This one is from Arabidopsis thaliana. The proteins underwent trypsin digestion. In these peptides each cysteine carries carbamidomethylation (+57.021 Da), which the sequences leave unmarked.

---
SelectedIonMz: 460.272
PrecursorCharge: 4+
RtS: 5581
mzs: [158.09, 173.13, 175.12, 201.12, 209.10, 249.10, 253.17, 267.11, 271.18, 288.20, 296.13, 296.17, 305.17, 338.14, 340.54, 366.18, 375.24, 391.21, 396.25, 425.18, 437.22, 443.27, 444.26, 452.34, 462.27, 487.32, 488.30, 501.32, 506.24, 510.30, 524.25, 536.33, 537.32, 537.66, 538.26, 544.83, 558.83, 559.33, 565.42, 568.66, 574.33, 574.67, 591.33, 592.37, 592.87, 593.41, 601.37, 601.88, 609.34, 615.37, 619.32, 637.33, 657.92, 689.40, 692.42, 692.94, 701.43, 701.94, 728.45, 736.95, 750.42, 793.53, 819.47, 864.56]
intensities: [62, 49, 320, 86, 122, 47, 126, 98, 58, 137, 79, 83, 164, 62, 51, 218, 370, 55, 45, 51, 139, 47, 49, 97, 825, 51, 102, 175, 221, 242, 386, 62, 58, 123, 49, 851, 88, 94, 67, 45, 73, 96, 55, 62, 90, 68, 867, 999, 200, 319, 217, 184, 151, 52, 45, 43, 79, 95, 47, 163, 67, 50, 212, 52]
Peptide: VEHASILLRPIFSSIR
Reliability: 0.99
Modifications: none | Molecular formula: C84H140N24O22 | Explained intensity: 87% | Cleavages seen: 14 of 15 | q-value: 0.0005
Fragment assignments: 175.12 is y1, 288.20 is y2, 375.24 is y3, 462.27 is y4, 609.34 is y5, 305.17 is y5(2+), 819.47 is y7, 488.30 is y8(2+), 544.83 is y9(2+), 601.37 is y10(2+), 657.92 is y11(2+), 701.43 is y12(2+), 736.95 is y13(2+), 537.32 is y14(3+), 366.18 is b3, 437.22 is b4, 524.25 is b5, 637.33 is b6, 750.42 is b7, 510.30 is b9(2+), 340.54 is b9(3+), 558.83 is b10(2+), 615.37 is b11(2+), 158.09 is y1-NH3, 271.18 is y2-NH3, 444.26 is y4-H2O, 591.33 is y5-H2O, 296.17 is y5-H2O(2+), 536.33 is y9-NH3(2+), 592.37 is y10-H2O(2+), 692.42 is y12-H2O(2+), 728.45 is y13-NH3(2+), 506.24 is b5-H2O, 619.32 is b6-H2O, 201.12 is a2, 209.10 is HA internal, 249.10 is EH-H2O internal, 267.11 is EH internal, 296.13 is HAS internal, 338.14 is EHA internal, 425.18 is EHAS internal, 559.33 is b10(2+) iso1, 592.87 is y10-H2O(2+) iso1, 601.88 is y10(2+) iso1, 701.94 is y12(2+) iso1